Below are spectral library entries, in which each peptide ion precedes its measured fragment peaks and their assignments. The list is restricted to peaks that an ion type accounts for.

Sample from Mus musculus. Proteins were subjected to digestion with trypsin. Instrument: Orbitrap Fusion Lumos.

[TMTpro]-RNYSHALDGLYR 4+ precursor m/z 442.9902
110.071 <59> (imm H)
112.087 <3> (imm R-NH3)
136.075 <27> (imm Y)
158.092 <7> (y1-NH3)
175.119 <23> (y1)
229.118 <2> (int LD)
286.139 <10> (int LDG)
305.214 <5> (intact tag)
315.505 <2> (y8³⁺)
434.239 <2> (y3-NH3)
491.260 <3> (y4-NH3)
508.287 <63> (y4)
508.768 <2> (b6-NH3²⁺)
558.331 <5> (b2-NH3)
575.358 <6> (b2)
605.301 <3> (y5-H2O)
623.313 <49> (y5)
710.425 <5> (a3)
718.386 <2> (y6-H2O)
721.397 <3> (b3-NH3)
736.397 <17> (y6)
738.421 <4> (b3)
797.458 <28> (a4)
807.434 <9> (y7)
807.442 <13> (b4-H2O)
825.453 <55> (b4)
927.474 <2> (y8-NH3)
934.516 <100> (a5)
944.500 <8> (y8)
962.512 <62> (b5)
1005.553 <6> (a6)
1033.547 <13> (b6)
1261.658 <4> (b8)
Confidence in the match: 0.99

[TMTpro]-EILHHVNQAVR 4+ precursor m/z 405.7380
110.071 <100> (imm H)
112.087 <2> (imm R-NH3)
158.092 <8> (y1-NH3)
175.119 <36> (y1)
209.139 <11> (int HV-CO)
223.155 <3> (int LH-CO)
237.134 <9> (int HV)
243.109 <2> (int NQ)
251.150 <11> (int LH)
257.161 <7> (y2-NH3)
274.187 <29> (y2)
275.125 <15> (int HH)
305.214 <29> (intact tag)
345.224 <23> (y3)
351.177 <4> (int HVN)
388.209 <5> (int LHH)
434.257 <86> (b1)
455.272 <3> (y4-H2O)
456.256 <20> (y4-NH3)
473.283 <11> (y4)
519.346 <7> (a2)
547.341 <38> (b2)
570.299 <9> (y5-NH3)
587.326 <14> (y5)
632.430 <3> (a3)
660.424 <40> (b3)
669.368 <10> (y6-NH3)
686.393 <17> (y6)
769.488 <13> (a4)
797.483 <39> (b4)
806.426 <15> (y7-NH3)
823.452 <21> (y7)
906.548 <7> (a5)
934.543 <10> (b5)
943.485 <4> (y8-NH3)
960.513 <3> (y8)
1033.610 <3> (b6)
1147.653 <3> (b7)
Confidence in the match: 0.99

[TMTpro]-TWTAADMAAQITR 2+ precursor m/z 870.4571
158.092 <3> (y1-NH3)
175.119 <19> (y1)
200.103 <3> (int AQ)
258.108 <2> (int AAD)
259.140 <7> (y2-NH3)
271.140 <3> (int AAQ)
276.166 <6> (y2)
305.214 <11> (intact tag)
318.112 <2> (int ADM)
372.224 <3> (y3-NH3)
378.267 <7> (a1)
389.149 <3> (int AADM)
402.180 <4> (int MAAQ)
406.262 <32> (b1)
500.282 <2> (y4-NH3)
517.309 <5> (y4)
564.346 <6> (a2)
574.330 <2> (b2-H2O)
588.346 <6> (y5)
592.341 <11> (b2)
659.384 <7> (y6)
665.393 <2> (a3)
675.383 <3> (b3-H2O)
693.389 <12> (b3)
736.431 <2> (a4)
746.413 <7> (b4-H2O)
764.426 <12> (b4)
790.423 <100> (y7)
835.463 <9> (b5)
887.440 <2> (y8-H2O)
905.450 <11> (y8)
950.490 <35> (b6)
976.486 <11> (y9)
1047.524 <17> (y10)
1081.529 <11> (b7)
1148.572 <20> (y11)
1152.567 <12> (b8)
1223.604 <7> (b9)
1334.652 <28> (y12)
1351.662 <4> (b10)
Confidence in the match: 0.99

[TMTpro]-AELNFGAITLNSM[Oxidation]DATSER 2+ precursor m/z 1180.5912
175.119 <27> (y1)
304.162 <6> (y2)
305.214 <20> (intact tag)
348.257 <17> (a1)
374.167 <11> (y3-NH3)
376.252 <48> (b1)
391.194 <21> (y3)
475.214 <6> (y4-NH3)
477.300 <14> (a2)
492.241 <8> (y4)
505.294 <71> (b2)
563.278 <100> (y5)
590.384 <8> (a3)
618.378 <42> (b3)
678.304 <8> (y6)
732.421 <38> (b4)
848.374 <6> (y8-CH4SO)
851.497 <14> (a5)
879.490 <18> (b5)
936.511 <16> (b6)
962.417 <11> (y9-CH4SO)
1007.550 <27> (b7)
1075.495 <10> (y10-CH4SO)
1120.632 <18> (b8)
1148.593 <8> (prec-CH4SO²⁺)
1176.553 <17> (y11-CH4SO)
1221.678 <9> (b9)
1289.636 <7> (y12-CH4SO)
1417.691 <20> (y14-CH4SO)
1678.809 <8> (y16-CH4SO)
Confidence in the match: 0.99

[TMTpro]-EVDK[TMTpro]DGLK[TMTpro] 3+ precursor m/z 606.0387
305.214 <50> (intact tag)
406.262 <11> (a1)
434.258 <43> (b1)
451.321 <91> (y1)
505.332 <5> (a2)
564.405 <10> (y2)
621.426 <100> (y3)
626.855 <6> (b6²⁺)
648.354 <62> (b3)
736.454 <22> (y4)
1080.657 <6> (b4)
1168.756 <36> (y5)
1195.683 <61> (b5)
1283.784 <10> (y6)
1337.793 <15> (a7)
1365.789 <13> (b7)
1382.850 <14> (y7)
Confidence in the match: 0.99